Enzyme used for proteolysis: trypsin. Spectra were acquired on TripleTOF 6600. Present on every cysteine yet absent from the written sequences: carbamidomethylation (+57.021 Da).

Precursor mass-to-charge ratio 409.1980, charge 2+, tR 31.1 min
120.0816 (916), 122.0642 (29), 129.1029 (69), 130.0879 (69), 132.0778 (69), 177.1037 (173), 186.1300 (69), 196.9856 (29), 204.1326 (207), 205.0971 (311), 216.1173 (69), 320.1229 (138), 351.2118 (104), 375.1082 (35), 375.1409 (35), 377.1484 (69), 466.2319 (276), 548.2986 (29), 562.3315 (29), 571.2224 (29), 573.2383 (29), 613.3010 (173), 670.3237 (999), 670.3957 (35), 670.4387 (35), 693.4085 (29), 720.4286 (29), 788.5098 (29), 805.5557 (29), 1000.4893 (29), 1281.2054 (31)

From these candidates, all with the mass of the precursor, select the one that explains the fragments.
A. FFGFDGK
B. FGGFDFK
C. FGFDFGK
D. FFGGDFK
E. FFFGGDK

Which one? C, FGFDFGK.

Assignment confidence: very high, 98%
Annotated peaks:
204.13	y2
466.23	y4
613.30	y5
670.32	y6
205.10	b2
129.10	y1-18
130.09	y1-17
177.10	a2
320.12	internal GFD
120.08	imm(F)